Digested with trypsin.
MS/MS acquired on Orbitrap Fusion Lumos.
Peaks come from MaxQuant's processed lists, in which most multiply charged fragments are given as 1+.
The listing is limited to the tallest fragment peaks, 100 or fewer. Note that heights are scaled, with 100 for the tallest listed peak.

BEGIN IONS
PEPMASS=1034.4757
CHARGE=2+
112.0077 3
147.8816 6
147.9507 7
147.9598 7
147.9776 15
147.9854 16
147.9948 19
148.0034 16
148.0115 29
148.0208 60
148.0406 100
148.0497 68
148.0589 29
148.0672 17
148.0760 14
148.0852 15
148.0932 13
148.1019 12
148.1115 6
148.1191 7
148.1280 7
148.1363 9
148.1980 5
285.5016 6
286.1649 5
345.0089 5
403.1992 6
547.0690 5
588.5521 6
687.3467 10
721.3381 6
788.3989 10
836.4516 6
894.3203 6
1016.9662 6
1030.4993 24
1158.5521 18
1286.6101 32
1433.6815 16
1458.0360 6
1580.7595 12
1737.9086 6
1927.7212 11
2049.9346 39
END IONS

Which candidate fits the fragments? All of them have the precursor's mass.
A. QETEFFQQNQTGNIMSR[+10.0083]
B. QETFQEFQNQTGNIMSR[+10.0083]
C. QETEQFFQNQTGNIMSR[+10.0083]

Answer: A, QETEFFQQNQTGNIMSR[+10.0083]. b and y ion matches: 8 for A, 5 for B and 6 for C.

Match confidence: high, 99%
Assigned peaks: 1286.6101 [y11] | 1030.4993 [y9] | 1158.5521 [y10] | 1433.6815 [y12] | 1580.7595 [y13] | 687.3467 [y6] | 788.3989 [y7] | 403.1992 [y3]